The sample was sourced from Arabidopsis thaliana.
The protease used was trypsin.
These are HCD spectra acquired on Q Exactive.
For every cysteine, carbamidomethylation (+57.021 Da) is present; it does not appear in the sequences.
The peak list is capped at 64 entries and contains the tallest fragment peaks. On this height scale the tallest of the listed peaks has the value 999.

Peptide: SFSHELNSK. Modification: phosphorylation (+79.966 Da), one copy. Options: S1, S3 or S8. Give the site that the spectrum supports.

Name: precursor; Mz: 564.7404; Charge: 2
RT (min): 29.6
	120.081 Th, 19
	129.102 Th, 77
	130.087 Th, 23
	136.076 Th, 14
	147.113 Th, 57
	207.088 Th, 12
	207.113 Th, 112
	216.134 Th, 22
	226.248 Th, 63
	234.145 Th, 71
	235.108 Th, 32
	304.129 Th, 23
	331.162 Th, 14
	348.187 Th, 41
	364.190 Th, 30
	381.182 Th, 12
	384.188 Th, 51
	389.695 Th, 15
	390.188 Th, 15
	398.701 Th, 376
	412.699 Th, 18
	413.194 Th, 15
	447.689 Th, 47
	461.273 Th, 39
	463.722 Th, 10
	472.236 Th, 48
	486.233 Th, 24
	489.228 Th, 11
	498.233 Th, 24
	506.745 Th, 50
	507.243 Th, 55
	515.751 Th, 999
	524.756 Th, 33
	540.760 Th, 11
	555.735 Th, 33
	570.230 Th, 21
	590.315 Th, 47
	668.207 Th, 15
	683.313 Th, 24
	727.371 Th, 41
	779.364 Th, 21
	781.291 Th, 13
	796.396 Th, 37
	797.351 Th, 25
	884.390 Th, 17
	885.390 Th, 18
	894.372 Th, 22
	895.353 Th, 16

The ions b2 at 235.108, y7²⁺ at 447.689 and y7 at 894.372 fit S3 and not S1. Checked against y2 at 234.145, y3 at 348.187 and y5 at 590.315: S3 fits, no fit for S8. The modification is placed on S3, which gives SFS[Phospho]HELNSK.

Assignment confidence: secure
Peaks accounted for: 120.081 is immonium F | 129.102 is y1-H2O | 130.087 is y1-NH3 | 147.113 is y1 | 207.113 is a2 | 216.134 is y2-H2O | 234.145 is y2 | 235.108 is b2 | 304.129 is b3-H3PO4 | 331.162 is y3-NH3 | 348.187 is y3 | 364.190 is y6²⁺ | 398.701 is y7-H3PO4²⁺ | 447.689 is y7²⁺ | 461.273 is y4 | 472.236 is y8-H3PO4²⁺ | 515.751 is precursor-H3PO4²⁺ | 555.735 is precursor-H2O²⁺ | 570.230 is b5-H3PO4 | 590.315 is y5 | 668.207 is b5 | 683.313 is b6-H3PO4 | 727.371 is y6 | 781.291 is b6 | 796.396 is y7-H3PO4 | 797.351 is b7-H3PO4 | 884.390 is b8-H3PO4 | 885.390 is b8-H3PO4 iso1 | 894.372 is y7